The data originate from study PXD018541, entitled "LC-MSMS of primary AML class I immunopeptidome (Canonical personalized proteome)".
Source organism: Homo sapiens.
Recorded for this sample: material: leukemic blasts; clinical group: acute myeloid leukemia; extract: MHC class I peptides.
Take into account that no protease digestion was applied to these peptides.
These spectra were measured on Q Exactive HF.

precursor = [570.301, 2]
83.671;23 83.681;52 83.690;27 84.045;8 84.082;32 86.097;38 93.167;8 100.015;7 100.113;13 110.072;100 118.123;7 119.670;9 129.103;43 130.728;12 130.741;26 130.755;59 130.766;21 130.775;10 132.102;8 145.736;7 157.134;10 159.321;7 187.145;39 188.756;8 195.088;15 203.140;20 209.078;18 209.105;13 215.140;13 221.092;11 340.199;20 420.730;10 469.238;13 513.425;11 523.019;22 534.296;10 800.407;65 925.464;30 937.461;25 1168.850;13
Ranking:
1) TLHRYEHAL, probability 99%
Modified residues: none
Molecular formula: C51H78N16O14
Backbone bonds with an ion: 5 of 8
Protein: Dynactin subunit 1 (DCTN1, Q14203)
Location: 666-674
Organism: Homo sapiens
Precursor neutral mass: 1138.587 Da
Assignments: 84.045 immonium E-H2O, 86.097 immonium L/I, 110.072 immonium H, 132.102 y1+, 187.145 a2+, 203.140 y2+, 209.105 internal HA, 215.140 b2+, 340.199 y3+, 469.238 y4+, 800.407 b6+, 925.464 y7+, 937.461 b7+